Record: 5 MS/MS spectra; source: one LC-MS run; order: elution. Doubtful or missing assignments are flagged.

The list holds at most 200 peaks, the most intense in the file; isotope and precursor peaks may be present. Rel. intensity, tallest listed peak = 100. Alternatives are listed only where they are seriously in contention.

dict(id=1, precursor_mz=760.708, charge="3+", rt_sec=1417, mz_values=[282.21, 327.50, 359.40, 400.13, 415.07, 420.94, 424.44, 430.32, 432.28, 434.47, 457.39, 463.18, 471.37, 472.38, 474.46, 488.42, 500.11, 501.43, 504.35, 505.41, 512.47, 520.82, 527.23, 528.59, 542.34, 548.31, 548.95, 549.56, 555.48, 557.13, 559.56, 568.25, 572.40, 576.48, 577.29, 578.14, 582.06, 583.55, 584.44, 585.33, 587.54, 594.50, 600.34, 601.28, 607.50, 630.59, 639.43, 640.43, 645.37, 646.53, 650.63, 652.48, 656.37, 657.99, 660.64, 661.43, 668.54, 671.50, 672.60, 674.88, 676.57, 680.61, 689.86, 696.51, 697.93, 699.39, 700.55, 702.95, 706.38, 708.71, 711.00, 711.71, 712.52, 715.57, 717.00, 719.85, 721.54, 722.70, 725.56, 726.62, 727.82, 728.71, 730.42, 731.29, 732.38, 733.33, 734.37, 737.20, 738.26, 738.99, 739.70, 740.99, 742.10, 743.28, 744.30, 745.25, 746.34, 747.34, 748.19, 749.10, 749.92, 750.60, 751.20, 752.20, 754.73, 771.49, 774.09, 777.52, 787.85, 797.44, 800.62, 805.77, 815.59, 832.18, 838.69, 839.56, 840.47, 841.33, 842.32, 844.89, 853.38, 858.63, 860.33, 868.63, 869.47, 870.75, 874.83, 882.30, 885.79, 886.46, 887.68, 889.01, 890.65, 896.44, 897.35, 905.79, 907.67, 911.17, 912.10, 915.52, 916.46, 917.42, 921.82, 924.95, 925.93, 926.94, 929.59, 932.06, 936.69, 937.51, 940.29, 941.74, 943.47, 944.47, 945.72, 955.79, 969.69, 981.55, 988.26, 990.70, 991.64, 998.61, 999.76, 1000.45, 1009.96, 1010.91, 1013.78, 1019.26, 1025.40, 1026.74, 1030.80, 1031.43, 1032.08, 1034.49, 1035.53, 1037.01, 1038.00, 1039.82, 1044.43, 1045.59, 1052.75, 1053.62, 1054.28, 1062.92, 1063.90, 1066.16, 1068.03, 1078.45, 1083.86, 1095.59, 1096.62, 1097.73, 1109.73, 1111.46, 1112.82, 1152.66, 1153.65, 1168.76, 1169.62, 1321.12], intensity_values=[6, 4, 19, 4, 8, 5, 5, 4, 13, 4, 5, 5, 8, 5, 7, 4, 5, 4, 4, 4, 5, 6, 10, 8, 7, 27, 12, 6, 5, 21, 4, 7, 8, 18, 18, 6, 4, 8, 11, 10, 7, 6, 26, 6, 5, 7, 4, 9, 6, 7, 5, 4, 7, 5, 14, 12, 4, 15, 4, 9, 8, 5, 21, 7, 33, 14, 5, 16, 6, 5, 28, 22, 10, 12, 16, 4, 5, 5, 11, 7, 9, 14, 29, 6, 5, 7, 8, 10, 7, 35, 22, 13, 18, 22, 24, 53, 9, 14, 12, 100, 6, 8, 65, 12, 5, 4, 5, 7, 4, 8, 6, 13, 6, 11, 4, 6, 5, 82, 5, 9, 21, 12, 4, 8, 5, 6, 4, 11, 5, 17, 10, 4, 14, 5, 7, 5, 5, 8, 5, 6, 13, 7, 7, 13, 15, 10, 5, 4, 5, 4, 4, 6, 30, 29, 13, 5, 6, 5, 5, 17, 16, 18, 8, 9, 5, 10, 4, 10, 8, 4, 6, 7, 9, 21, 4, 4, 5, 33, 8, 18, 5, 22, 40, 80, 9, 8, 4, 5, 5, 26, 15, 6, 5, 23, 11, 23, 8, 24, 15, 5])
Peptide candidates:
  RGSP(+15.99)GEAGSAGPAGPP(+15.99)GLRGSP(+15.99)GSR	favoured
Explained peaks: 432.28: y4 | 471.37: b5 | 600.34: b6 | 601.28: b6 iso1 | 671.50: b7 | 672.60: b7 iso1 | 689.86: b16++ or y23+++ | 697.93: y15++ | 797.44: b9-H2O | 805.77: y18++ | 841.33: y19++ | 886.46: b10 | 924.95: b21++ or y21-H2O++ | 943.47: b11 | 990.70: y22++ | 1053.62: b24++ or y24-H2O++ | 1062.92: y24++ | 1095.59: y11-NH3 | 1096.62: y11-NH3 iso1 | 1111.46: b13 | 1112.82: y11

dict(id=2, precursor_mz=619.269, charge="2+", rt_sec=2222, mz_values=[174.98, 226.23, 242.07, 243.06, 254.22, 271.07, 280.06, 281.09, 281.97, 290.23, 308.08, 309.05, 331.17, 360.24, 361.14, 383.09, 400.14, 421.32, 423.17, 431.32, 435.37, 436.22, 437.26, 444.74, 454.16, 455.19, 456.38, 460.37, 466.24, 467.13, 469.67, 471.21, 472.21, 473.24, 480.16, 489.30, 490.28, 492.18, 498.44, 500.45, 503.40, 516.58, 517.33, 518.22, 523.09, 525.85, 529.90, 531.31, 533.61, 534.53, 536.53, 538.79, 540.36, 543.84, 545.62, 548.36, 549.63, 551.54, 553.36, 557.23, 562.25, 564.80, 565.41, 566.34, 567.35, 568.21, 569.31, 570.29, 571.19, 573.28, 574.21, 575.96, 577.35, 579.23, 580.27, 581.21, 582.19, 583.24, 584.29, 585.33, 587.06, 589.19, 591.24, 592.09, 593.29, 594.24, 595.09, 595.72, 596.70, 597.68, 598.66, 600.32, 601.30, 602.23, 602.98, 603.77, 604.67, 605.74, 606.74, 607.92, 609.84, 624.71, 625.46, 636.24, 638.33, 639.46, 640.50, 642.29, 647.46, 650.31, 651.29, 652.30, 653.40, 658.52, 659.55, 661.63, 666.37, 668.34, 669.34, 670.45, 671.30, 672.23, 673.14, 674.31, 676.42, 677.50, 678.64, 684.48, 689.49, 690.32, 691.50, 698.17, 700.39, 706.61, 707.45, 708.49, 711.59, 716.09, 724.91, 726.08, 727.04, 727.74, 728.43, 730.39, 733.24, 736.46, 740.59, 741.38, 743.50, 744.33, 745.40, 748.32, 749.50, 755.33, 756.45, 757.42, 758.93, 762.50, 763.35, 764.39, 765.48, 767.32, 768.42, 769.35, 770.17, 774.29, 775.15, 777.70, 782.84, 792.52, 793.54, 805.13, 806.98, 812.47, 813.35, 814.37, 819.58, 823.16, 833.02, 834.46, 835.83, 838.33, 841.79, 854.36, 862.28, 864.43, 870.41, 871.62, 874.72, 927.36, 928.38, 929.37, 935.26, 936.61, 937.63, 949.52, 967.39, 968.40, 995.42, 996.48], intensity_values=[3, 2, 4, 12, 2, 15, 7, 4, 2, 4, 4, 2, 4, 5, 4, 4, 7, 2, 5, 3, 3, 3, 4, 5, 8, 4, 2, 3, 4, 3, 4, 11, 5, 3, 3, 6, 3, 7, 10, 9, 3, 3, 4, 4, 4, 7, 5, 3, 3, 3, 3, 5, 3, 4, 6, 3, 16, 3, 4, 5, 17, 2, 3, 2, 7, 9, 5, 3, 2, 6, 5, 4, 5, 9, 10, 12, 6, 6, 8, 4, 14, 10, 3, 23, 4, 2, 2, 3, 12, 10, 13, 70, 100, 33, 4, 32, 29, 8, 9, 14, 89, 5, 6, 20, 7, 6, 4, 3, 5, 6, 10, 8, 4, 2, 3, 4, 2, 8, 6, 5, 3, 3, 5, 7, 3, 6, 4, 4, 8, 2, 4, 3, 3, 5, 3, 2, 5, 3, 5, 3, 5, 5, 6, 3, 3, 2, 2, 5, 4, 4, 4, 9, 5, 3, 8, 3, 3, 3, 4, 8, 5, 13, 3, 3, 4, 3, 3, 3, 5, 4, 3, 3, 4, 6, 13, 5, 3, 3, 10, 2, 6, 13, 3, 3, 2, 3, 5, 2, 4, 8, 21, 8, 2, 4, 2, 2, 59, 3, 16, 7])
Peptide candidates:
  (+57.02)-NVEAMSGMEGR	uncertain
Explained peaks: 243.06: a2 | 271.07: b2 | 383.09: b3-NH3 | 400.14: b3 | 454.16: b4-NH3 | 471.21: b4 | 492.18: y4 | 584.29: b5-H2O | 585.33: b5-H2O iso1 | 609.84: precursor-H2O++ | 636.24: y6 | 767.32: y7 | 768.42: y7 iso1 | 838.33: y8 | 967.39: y9 | 968.40: y9 iso1

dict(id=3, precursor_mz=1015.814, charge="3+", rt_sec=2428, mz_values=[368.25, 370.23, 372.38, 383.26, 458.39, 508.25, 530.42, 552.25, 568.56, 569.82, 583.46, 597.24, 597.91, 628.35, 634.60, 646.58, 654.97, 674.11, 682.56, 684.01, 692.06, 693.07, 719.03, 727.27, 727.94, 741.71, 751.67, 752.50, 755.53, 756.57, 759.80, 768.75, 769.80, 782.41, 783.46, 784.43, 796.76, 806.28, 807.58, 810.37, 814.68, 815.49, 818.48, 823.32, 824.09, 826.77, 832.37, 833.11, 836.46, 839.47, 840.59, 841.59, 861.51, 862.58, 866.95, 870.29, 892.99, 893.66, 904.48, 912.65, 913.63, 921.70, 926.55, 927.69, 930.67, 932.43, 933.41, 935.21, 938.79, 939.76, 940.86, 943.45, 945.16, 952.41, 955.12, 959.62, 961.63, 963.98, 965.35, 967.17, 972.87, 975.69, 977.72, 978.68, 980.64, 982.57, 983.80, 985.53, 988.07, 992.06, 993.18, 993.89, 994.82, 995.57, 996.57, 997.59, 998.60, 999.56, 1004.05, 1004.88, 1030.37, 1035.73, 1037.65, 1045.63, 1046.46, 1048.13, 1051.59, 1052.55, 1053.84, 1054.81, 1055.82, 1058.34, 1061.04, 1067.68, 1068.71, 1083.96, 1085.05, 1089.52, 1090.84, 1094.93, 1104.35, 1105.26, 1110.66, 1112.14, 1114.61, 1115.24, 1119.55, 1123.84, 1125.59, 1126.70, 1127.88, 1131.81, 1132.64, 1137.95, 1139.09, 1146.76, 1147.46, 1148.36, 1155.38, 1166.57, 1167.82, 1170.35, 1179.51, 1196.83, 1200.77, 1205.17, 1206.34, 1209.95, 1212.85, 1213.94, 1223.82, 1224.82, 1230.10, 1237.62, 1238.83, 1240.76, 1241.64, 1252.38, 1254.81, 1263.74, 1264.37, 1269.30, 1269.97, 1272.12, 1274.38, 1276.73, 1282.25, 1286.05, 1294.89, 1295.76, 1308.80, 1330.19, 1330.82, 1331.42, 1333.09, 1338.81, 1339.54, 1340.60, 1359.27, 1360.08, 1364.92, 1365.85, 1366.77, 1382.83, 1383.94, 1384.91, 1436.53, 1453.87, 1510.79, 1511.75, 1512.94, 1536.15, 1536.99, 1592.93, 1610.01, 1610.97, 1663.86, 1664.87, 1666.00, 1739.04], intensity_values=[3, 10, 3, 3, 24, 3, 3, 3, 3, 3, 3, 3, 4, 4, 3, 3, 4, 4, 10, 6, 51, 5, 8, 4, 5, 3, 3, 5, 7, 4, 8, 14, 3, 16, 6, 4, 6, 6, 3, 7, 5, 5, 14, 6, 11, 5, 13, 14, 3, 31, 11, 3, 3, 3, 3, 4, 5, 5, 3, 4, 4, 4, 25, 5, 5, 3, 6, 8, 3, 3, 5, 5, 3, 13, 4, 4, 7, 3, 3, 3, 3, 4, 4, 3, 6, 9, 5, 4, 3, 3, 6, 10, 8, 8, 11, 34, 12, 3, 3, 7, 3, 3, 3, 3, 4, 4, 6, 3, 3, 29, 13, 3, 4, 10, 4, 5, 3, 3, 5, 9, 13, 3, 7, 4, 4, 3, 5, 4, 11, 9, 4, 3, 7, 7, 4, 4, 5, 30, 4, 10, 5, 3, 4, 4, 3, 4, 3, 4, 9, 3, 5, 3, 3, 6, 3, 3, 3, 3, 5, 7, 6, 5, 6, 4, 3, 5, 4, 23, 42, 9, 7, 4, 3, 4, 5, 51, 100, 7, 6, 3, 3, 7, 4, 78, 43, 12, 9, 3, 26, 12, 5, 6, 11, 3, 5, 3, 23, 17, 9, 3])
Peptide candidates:
  GPSGAP(+15.99)GPDGNKGEAGAVGAP(+15.99)GSAGASGPGGLPGER	favoured
Explained peaks: 370.23: b5 | 458.39: y4 | 628.35: y6 | 692.06: y16++ | 768.75: b18++ | 782.41: y8 | 783.46: y8 iso1 | 839.47: y9 | 840.59: y9 iso1 | 926.55: y10 | 927.69: y10 iso1 | 996.57: b24++ | 997.59: y11 | 998.60: y11 iso1 | 1051.59: b12 | 1052.55: b12 iso1 | 1104.35: b27++ | 1125.59: y13 | 1126.70: y13 iso1 | 1237.62: b14 | 1294.89: b32++ | 1338.81: y31++ | 1382.83: y16 | 1383.94: y16 iso1 | 1436.53: b35++ | 1453.87: y17 | 1510.79: y18 | 1511.75: y18 iso1 | 1663.86: b20 | 1664.87: b20 iso1

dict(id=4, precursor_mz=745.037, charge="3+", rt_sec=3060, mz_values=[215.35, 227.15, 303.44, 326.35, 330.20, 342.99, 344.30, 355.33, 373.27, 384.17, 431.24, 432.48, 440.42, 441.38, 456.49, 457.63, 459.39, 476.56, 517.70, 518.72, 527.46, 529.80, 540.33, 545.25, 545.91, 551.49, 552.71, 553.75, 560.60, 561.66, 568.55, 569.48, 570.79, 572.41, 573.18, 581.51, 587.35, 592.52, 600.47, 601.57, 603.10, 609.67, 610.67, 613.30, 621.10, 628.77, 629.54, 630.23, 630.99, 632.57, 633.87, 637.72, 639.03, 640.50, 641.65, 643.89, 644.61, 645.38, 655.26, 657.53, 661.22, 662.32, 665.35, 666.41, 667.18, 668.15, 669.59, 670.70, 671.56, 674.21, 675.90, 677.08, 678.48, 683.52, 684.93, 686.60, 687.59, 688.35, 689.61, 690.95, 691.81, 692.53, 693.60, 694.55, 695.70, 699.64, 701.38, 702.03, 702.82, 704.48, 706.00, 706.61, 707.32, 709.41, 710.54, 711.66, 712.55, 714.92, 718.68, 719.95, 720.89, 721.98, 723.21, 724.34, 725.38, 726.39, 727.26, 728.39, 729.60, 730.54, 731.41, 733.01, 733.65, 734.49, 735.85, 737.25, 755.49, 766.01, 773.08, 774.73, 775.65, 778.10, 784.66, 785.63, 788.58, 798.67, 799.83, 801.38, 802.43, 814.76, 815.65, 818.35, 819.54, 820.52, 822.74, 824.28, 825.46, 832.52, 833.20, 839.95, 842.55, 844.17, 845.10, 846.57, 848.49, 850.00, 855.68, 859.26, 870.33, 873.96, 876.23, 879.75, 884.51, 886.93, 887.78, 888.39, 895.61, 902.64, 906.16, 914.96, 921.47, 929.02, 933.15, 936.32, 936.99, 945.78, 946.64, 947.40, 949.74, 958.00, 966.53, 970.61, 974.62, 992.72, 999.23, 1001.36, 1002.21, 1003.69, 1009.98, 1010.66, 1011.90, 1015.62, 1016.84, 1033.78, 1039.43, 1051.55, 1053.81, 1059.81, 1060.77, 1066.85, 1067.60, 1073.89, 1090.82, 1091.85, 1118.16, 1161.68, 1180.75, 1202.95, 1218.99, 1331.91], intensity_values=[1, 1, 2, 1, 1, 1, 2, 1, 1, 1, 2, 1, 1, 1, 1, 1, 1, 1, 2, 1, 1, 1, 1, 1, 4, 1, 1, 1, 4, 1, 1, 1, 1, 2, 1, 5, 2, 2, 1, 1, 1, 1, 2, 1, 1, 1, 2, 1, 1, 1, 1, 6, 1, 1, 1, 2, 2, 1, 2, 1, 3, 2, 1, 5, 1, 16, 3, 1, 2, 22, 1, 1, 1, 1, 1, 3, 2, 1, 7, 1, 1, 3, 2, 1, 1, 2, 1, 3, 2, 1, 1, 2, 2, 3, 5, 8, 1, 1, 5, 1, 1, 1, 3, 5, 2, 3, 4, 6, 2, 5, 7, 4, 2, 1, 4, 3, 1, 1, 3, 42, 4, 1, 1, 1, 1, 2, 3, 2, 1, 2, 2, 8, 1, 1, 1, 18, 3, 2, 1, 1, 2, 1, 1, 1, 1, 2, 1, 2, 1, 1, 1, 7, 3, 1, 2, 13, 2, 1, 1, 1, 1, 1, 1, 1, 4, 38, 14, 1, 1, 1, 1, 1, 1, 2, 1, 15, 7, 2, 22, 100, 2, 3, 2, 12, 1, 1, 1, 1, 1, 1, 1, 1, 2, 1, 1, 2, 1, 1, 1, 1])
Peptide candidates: no confident match

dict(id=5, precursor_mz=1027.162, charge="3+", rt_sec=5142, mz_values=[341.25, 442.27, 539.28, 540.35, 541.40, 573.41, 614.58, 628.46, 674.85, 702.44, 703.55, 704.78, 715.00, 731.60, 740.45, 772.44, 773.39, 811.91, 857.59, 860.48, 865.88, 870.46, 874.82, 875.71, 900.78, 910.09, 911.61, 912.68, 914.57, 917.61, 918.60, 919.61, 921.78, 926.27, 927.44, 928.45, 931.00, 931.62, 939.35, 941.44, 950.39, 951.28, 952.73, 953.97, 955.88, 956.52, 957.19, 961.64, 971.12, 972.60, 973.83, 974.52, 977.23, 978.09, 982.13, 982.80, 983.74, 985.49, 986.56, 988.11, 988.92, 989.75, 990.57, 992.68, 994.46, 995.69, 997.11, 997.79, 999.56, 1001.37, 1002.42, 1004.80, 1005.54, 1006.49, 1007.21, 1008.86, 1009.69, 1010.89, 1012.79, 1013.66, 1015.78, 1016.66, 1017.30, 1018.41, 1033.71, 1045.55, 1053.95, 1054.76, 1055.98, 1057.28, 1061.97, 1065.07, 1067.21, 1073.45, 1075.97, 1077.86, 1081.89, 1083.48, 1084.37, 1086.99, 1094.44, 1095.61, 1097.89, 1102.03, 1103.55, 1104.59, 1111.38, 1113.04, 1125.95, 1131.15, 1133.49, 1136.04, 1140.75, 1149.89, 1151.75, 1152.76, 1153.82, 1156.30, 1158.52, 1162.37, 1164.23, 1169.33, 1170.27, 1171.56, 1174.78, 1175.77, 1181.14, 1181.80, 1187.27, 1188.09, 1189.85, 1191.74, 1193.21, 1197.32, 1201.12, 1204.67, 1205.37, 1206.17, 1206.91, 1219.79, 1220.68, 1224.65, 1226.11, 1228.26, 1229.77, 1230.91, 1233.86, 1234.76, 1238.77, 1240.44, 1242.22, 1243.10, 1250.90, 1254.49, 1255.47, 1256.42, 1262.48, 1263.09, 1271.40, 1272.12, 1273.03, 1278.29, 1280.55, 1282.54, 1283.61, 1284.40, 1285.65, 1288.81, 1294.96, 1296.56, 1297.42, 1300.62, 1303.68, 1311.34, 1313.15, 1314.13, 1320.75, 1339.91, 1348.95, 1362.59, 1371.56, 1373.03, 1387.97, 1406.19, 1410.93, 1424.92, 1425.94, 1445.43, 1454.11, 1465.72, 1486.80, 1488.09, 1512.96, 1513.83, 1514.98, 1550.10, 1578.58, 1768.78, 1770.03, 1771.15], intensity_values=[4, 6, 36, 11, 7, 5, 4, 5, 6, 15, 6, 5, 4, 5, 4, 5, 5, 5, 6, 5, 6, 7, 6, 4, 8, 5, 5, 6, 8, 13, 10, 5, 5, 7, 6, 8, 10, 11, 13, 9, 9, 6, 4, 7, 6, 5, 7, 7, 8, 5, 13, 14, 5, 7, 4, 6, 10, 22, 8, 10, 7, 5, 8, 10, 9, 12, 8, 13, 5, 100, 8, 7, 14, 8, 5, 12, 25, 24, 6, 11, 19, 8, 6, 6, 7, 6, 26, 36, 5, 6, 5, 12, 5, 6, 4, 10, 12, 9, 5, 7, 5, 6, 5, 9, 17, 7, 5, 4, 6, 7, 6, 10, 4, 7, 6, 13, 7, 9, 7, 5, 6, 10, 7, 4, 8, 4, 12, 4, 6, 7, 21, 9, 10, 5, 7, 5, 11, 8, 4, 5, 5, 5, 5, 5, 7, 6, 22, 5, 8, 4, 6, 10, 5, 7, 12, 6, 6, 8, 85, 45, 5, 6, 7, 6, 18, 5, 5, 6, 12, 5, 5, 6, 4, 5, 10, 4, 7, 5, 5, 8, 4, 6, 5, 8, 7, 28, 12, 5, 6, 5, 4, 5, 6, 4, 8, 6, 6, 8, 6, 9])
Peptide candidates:
  SGDAAIVEMVPGK(+57.02)PMC(+57.02)VESFSQYPPLGR	outside chance
  SGDAAIVEMVPGKPM(+57.02)C(+57.02)VESFSQYPPLGR	outside chance
The doubt is over which residue is modified.
Explained peaks (best match): 442.27: y4 | 539.28: y5 | 540.35: y5 iso1 | 702.44: y6 | 703.55: y6 iso1 | 917.61: y8 | 918.60: y8 iso1 | 1005.54: y17++ | 1008.86: b19++ | 1053.95: y18++ | 1081.89: b20++ | 1103.55: y19++ | 1151.75: y10 | 1169.33: y20++ | 1189.85: b22++ | 1233.86: y21++ | 1271.40: b23++ | 1283.61: y22++ | 1424.92: b26++

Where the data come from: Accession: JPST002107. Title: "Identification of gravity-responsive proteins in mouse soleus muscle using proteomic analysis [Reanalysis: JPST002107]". The sample material stems from Mus musculus. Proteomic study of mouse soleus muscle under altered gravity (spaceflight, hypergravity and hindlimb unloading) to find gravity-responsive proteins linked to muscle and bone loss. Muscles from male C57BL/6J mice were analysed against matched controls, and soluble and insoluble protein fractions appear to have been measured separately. The protein sample was treated with trypsin for digestion. Instrument used: LTQ Orbitrap Elite. Low-resolution MS/MS; allow 0.5 m/z on fragment masses.